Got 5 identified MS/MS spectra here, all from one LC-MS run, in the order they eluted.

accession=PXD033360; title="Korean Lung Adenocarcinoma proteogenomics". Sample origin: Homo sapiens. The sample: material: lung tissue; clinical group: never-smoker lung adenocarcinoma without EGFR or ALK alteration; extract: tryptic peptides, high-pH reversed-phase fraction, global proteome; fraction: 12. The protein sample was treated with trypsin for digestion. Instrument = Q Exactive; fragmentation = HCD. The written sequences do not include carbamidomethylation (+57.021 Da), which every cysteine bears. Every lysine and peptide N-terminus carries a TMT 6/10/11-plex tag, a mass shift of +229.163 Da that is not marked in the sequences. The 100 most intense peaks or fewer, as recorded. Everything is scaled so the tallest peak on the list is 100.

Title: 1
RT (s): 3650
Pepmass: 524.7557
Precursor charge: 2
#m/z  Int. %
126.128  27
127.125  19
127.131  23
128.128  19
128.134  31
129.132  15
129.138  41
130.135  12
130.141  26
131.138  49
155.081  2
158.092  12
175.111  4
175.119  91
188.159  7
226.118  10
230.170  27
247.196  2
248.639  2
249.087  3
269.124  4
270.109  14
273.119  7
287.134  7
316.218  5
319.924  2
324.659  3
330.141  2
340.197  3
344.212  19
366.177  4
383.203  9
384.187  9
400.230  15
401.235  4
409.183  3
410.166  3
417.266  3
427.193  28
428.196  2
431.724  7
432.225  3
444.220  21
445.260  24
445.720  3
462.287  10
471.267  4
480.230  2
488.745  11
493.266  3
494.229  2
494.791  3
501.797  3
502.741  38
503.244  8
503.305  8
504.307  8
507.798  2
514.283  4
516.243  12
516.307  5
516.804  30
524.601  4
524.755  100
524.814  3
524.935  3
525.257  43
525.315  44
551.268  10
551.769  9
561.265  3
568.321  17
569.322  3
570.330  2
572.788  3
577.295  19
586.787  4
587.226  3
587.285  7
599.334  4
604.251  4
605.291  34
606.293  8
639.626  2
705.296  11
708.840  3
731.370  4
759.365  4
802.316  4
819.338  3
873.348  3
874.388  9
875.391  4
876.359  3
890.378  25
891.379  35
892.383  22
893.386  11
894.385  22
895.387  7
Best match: NTCPGDR (very strong)
Calculated monoisotopic mass: 1047.4970 Da | Intensity explained: 61%
Annotated peaks: 175.119 = y1, 444.220 = y4, 604.251 = y5, 705.296 = y6, 344.212 = b1, 445.260 = b2, 605.291 = b3, 759.365 = b5, 874.388 = b6, 158.092 = y1-NH3, 273.119 = y2-NH3, 330.141 = y3-NH3, 427.193 = y4-NH3, 587.226 = y5-NH3, 587.285 = b3-H2O, 316.218 = a1, 417.266 = a2, 577.295 = a3, 731.370 = a5, 516.243 = parent-NH3^2, 524.755 = parent^2, 155.081 = int(PG), 270.109 = int(PGD), 230.170 = tag ion, 126.128 = reporter ion, 127.125 = reporter ion, 127.131 = reporter ion, 128.128 = reporter ion, 128.134 = reporter ion, 129.132 = reporter ion, 129.138 = reporter ion, 130.135 = reporter ion, 130.141 = reporter ion, 131.138 = reporter ion, 428.196 = y4-NH3 isotope, 525.257 = parent^2 isotope, 606.293 = b3 isotope, 875.391 = b6 isotope

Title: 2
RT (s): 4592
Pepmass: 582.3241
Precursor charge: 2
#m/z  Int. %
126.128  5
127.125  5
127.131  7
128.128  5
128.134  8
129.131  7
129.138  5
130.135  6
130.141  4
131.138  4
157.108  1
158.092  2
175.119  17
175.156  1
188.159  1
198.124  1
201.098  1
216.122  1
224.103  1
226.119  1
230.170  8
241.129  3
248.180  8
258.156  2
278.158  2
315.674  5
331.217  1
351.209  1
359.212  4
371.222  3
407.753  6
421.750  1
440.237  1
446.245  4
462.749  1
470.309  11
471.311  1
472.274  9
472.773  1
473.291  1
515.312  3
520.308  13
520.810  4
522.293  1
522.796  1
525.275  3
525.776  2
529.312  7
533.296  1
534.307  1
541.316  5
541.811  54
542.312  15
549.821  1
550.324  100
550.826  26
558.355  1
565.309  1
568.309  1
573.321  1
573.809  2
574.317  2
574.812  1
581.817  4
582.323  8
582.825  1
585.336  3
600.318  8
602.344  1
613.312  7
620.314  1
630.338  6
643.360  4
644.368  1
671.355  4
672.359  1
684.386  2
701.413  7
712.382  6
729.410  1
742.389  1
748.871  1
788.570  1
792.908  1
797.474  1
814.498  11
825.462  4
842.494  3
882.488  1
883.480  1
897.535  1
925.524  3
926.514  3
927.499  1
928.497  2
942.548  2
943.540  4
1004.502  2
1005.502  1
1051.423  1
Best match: ERDVIM[Oxidation]R (very strong)
Calculated monoisotopic mass: 1162.6331 Da | Intensity explained: 59%
Annotated peaks: 175.119 = y1, 534.307 = y4, 359.212 = b1, 515.312 = b2, 630.338 = b3, 729.410 = b4, 842.494 = b5, 421.750 = b5^2, 157.108 = y1-H2O, 158.092 = y1-NH3, 258.156 = y2-CH4SO, 470.309 = y4-CH4SO, 585.336 = y5-CH4SO, 613.312 = b3-NH3, 712.382 = b4-NH3, 825.462 = b5-NH3, 925.524 = b6-CH4SO, 331.217 = a1, 602.344 = a3, 701.413 = a4, 814.498 = a5, 550.324 = parent-CH4SO^2, 573.321 = parent-H2O^2, 573.809 = parent-NH3^2, 582.323 = parent^2, 230.170 = tag ion, 126.128 = reporter ion, 127.125 = reporter ion, 127.131 = reporter ion, 128.128 = reporter ion, 128.134 = reporter ion, 129.131 = reporter ion, 129.138 = reporter ion, 130.135 = reporter ion, 130.141 = reporter ion, 131.138 = reporter ion, 471.311 = y4-CH4SO isotope, 550.826 = parent-CH4SO^2 isotope, 582.825 = parent^2 isotope

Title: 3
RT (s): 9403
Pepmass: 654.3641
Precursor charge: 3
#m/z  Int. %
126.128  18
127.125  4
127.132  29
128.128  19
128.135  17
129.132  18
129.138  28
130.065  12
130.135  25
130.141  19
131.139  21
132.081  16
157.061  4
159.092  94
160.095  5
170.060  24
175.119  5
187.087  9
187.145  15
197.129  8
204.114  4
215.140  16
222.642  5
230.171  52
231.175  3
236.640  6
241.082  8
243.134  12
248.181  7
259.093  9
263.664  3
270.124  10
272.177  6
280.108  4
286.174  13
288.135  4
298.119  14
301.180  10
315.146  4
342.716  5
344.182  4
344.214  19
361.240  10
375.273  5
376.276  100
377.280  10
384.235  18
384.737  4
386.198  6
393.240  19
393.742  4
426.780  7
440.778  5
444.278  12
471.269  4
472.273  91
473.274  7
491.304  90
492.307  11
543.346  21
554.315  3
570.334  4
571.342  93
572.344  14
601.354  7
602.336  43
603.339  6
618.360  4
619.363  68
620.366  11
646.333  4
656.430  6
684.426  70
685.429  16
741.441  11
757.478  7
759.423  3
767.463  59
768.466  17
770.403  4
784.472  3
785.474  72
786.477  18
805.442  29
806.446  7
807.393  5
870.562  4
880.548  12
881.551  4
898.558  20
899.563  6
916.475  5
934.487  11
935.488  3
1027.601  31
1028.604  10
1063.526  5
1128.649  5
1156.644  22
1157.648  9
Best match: NQVLTLEEWQDK (very strong)
Calculated monoisotopic mass: 1960.0671 Da | Intensity explained: 85% | From protein: Thiopurine S-methyltransferase (TPMT, P51580)
Annotated peaks: 376.276 = y1, 491.304 = y2, 619.363 = y3, 805.442 = y4, 934.487 = y5, 1063.526 = y6, 344.214 = b1, 472.273 = b2, 571.342 = b3, 684.426 = b4, 785.474 = b5, 898.558 = b6, 1027.601 = b7, 1156.644 = b8, 601.354 = y3-H2O, 602.336 = y3-NH3, 301.180 = y3-H2O^2, 916.475 = y5-H2O, 554.315 = b3-NH3, 767.463 = b5-H2O, 880.548 = b6-H2O, 444.278 = a2, 543.346 = a3, 656.430 = a4, 757.478 = a5, 870.562 = a6, 1128.649 = a8, 187.145 = int(LT-CO), 197.129 = int(LT-H2O), 215.140 = int(LT), 241.082 = int(EE-H2O), 243.134 = int(LE), 259.093 = int(EE), 315.146 = int(WQ), 344.182 = int(TLE), 159.092 = immonium W, 230.171 = tag ion, 126.128 = reporter ion, 127.125 = reporter ion, 127.132 = reporter ion, 128.128 = reporter ion, 128.135 = reporter ion, 129.132 = reporter ion, 129.138 = reporter ion, 130.135 = reporter ion, 130.141 = reporter ion, 131.139 = reporter ion, 160.095 = immonium W isotope, 231.175 = tag ion isotope, 377.280 = y1 isotope, 473.274 = b2 isotope, 492.307 = y2 isotope, 572.344 = b3 isotope, 603.339 = y3-NH3 isotope, 620.366 = y3 isotope, 685.429 = b4 isotope, 768.466 = b5-H2O isotope, 786.477 = b5 isotope, 806.446 = y4 isotope, 881.551 = b6-H2O isotope, 899.563 = b6 isotope, 935.488 = y5 isotope, 1028.604 = b7 isotope, 1157.648 = b8 isotope

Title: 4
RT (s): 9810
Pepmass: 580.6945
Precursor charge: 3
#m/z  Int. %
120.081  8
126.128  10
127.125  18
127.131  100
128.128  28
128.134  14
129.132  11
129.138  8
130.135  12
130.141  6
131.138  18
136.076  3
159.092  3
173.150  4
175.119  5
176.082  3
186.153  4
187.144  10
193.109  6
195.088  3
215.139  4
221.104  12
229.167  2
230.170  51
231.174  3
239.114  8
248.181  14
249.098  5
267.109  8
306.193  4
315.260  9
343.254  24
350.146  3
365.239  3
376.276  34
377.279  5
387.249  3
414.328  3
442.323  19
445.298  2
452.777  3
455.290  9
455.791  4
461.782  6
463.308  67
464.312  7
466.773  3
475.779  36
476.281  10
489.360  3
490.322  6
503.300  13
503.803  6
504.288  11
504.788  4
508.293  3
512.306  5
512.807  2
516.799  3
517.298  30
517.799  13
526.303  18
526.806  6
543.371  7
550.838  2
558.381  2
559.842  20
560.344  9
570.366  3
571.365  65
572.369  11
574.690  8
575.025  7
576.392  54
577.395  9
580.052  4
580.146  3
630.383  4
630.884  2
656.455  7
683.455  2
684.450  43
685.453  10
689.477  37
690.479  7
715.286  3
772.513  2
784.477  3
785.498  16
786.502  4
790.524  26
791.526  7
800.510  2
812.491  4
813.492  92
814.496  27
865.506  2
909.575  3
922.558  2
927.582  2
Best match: LVELEHTLLSK (very strong)
Calculated monoisotopic mass: 1739.0599 Da | Intensity explained: 85% | From protein: Kita-kyushu lung cancer antigen 1 (CT83, Q5H943)
Annotated peaks: 376.276 = y1, 463.308 = y2, 576.392 = y3, 689.477 = y4, 790.524 = y5, 927.582 = y6, 343.254 = b1, 442.323 = b2, 571.365 = b3, 684.450 = b4, 813.492 = b5, 475.779 = b6^2, 526.303 = b7^2, 445.298 = y2-H2O, 558.381 = y3-H2O, 772.513 = y5-H2O, 387.249 = y5-NH3^2, 909.575 = y6-H2O, 455.290 = y6-H2O^2, 466.773 = b6-H2O^2, 517.298 = b7-H2O^2, 630.383 = b9-H2O^2, 315.260 = a1, 414.328 = a2, 543.371 = a3, 656.455 = a4, 785.498 = a5, 574.690 = parent-H2O^3, 187.144 = int(TL-CO), 215.139 = int(TL), 221.104 = int(HT-H2O), 239.114 = int(HT), 249.098 = int(EH-H2O), 267.109 = int(EH), 230.170 = tag ion, 126.128 = reporter ion, 127.125 = reporter ion, 127.131 = reporter ion, 128.128 = reporter ion, 128.134 = reporter ion, 129.132 = reporter ion, 129.138 = reporter ion, 130.135 = reporter ion, 130.141 = reporter ion, 131.138 = reporter ion, 231.174 = tag ion isotope, 377.279 = y1 isotope, 455.791 = y6-H2O^2 isotope, 464.312 = y2 isotope, 476.281 = b6^2 isotope, 517.799 = b7-H2O^2 isotope, 526.806 = b7^2 isotope, 572.369 = b3 isotope, 575.025 = parent-H2O^3 isotope, 577.395 = y3 isotope, 630.884 = b9-H2O^2 isotope, 685.453 = b4 isotope, 690.479 = y4 isotope, 786.502 = a5 isotope, 791.526 = y5 isotope, 814.496 = b5 isotope

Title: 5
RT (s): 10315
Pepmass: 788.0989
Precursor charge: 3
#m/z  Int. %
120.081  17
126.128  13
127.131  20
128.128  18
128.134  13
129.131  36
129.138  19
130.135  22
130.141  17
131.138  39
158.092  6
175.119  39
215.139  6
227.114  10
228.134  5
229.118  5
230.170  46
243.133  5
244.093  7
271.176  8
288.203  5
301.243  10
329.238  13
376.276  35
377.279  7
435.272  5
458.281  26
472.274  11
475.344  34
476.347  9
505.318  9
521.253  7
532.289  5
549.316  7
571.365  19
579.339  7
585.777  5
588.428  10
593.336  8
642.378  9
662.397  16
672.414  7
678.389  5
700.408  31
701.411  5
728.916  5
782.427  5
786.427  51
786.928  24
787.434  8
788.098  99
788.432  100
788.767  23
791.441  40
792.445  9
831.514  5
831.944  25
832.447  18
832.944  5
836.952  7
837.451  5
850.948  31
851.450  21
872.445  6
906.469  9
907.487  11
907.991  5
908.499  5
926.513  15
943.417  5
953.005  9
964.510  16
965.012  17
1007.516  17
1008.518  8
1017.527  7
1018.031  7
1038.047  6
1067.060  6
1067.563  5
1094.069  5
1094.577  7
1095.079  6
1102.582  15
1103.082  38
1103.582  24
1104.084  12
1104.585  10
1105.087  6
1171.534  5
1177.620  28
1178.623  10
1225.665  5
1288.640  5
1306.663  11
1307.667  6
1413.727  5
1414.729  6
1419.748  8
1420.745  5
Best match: VELESRLEGLTDEINFLR (very strong)
Calculated monoisotopic mass: 2361.2743 Da | Intensity explained: 78% | From protein: Keratin, type II cytoskeletal 8 (KRT8, P05787)
Annotated peaks: 175.119 = y1, 288.203 = y2, 435.272 = y3, 549.316 = y4, 662.397 = y5, 791.441 = y6, 906.469 = y7, 1007.516 = y8, 1177.620 = y10, 1306.663 = y11, 1419.748 = y12, 831.944 = y14^2, 953.005 = y16^2, 1017.527 = y17^2, 329.238 = b1, 458.281 = b2, 571.365 = b3, 700.408 = b4, 472.274 = b6^2, 593.336 = b8^2, 678.389 = b10^2, 728.916 = b11^2, 786.427 = b12^2, 850.948 = b13^2, 907.487 = b14^2, 964.510 = b15^2, 1038.047 = b16^2, 158.092 = y1-NH3, 271.176 = y2-NH3, 532.289 = y4-NH3, 1102.582 = y9-H2O, 926.513 = b6-NH3, 1225.665 = b9-NH3, 301.243 = a1, 672.414 = a4, 788.098 = parent^3, 215.139 = int(LT), 228.134 = int(IN), 243.133 = int(EL), 120.081 = immonium F, 230.170 = tag ion, 126.128 = reporter ion, 127.131 = reporter ion, 128.128 = reporter ion, 128.134 = reporter ion, 129.131 = reporter ion, 129.138 = reporter ion, 130.135 = reporter ion, 130.141 = reporter ion, 131.138 = reporter ion, 701.411 = b4 isotope, 786.928 = b12^2 isotope, 787.434 = b12^2 2nd isotope, 788.432 = parent^3 isotope, 788.767 = parent^3 2nd isotope, 792.445 = y6 isotope, 832.447 = y14^2 isotope, 832.944 = y14^2 2nd isotope, 851.450 = b13^2 isotope, 907.991 = b14^2 isotope, 908.499 = b14^2 2nd isotope, 965.012 = b15^2 isotope, 1008.518 = y8 isotope, 1018.031 = y17^2 isotope, 1178.623 = y10 isotope, 1307.667 = y11 isotope, 1420.745 = y12 isotope